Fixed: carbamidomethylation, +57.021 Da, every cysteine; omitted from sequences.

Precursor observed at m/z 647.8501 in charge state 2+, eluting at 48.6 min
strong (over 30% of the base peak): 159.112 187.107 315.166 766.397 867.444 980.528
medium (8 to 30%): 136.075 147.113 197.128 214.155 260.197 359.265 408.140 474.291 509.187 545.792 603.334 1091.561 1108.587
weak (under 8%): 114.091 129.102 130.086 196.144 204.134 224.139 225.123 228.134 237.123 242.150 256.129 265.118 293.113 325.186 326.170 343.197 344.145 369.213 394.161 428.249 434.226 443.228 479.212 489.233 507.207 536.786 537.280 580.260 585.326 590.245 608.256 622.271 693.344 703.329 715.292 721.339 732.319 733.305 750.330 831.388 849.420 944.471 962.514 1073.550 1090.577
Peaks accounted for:
129.10	y1-H2O
130.09	y1-NH3
136.08	immonium Y
147.11	y1
159.11	a2
187.11	b2
214.16	int. QL-CO
228.13	int. VQ
237.12	int. TY-CO
242.15	int. QL
260.20	y2
265.12	int. TY
293.11	int. YE
315.17	b3
325.19	int. QLT-H2O
343.20	int. QLT
344.15	int. EDV
359.27	y3
394.16	int. TYE
408.14	int. YED
428.25	b4
434.23	y7^2
474.29	y4
507.21	int. YEDV
509.19	int. TYED
545.79	y9-H2O^2
585.33	y5-H2O
603.33	y5
766.40	y6
867.44	y7
962.51	y8-H2O
980.53	y8
1090.58	y9-H2O
1091.56	y9-NH3
1108.59	y9
Putative peptide: SVQLTYEDVIK 0.99
Calculated mass: 1293.6816 Da; Mass error: +3.1 ppm; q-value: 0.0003; Protein: BnaC05g11200D protein (BnaC05g11200D, A0A078IR67); Species: Brassica napus; Measured neutral mass: 1293.686 Da

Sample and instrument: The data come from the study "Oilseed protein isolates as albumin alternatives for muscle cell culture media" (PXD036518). The sample: organism: Brassica napus; material: rapeseed protein isolate; extract: alkaline extraction, acid precipitation, soluble at pH 7.2, ultrafiltration 3 kDa. Peptides were generated by digestion with trypsin. Fragment spectra were generated by HCD and measured on Orbitrap Exploris 480.